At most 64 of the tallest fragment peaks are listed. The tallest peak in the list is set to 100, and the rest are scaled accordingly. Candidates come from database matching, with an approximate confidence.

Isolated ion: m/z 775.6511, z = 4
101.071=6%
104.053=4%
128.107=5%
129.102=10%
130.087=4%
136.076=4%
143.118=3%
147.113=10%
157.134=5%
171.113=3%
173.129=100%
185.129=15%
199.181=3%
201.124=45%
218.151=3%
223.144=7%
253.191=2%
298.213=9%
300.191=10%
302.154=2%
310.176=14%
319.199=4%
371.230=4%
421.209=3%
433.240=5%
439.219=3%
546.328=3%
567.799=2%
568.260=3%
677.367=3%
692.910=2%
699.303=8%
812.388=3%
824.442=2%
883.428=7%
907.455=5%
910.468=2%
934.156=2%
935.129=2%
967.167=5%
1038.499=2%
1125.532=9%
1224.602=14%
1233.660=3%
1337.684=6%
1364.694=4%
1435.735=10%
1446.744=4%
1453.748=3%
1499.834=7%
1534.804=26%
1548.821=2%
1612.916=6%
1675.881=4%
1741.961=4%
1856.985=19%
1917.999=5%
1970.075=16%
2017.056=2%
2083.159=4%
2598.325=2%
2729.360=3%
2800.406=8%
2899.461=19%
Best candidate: HGYTLHDTSLTFNLEEW[Trp->Kynurenin]KKVSISVYK
Confidence in the match: doubtful, 35%
Close rivals: something unlisted, leaning, 65%
Assigned peaks: 147.113: y1 +K; 310.176: y2 +Y; 1125.532: b10; 129.102: y1-H2O; 130.087: y1-NH3; 1856.985: y15-NH3; 136.076: imm Y

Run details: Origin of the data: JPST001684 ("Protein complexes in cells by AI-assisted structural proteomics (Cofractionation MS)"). The sample was prepared from Bacillus subtilis subsp. subtilis str. 168. Experimental condition: strain: 168. The protein sample was treated with trypsin for digestion. Recorded on Q Exactive.